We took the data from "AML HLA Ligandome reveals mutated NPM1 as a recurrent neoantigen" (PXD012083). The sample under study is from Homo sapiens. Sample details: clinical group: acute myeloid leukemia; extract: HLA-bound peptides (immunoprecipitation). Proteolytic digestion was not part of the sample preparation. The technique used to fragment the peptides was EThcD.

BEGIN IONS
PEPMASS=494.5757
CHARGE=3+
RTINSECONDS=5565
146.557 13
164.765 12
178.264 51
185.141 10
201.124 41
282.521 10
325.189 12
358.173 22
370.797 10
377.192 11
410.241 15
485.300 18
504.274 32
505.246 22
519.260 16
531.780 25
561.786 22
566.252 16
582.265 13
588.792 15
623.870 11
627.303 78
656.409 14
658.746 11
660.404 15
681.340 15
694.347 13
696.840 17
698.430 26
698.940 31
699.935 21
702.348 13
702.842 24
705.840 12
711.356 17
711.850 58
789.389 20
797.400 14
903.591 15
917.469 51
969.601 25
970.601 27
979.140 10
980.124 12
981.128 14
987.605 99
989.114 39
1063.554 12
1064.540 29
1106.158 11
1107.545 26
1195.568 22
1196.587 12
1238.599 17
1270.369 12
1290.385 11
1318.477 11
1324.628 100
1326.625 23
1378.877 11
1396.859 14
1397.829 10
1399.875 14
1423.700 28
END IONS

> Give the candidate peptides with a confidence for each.
DIMDPISKFMER, probability 0.99

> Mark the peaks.
1324.628 c11+
627.303 y10++
917.469 c8+
201.124 a2+
504.274 y8++
1064.540 c9+
1107.545 z9+H+
1195.568 c10+
561.786 y9++
789.389 c7+
1238.599 z10+H+
566.252 z4+
797.400 y6+
582.265 y4+
694.347 z5+
702.348 c6+
377.192 c3+

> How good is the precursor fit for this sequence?
Using the theoretical m/z of 494.5758, one obtains an error of -0.1 ppm.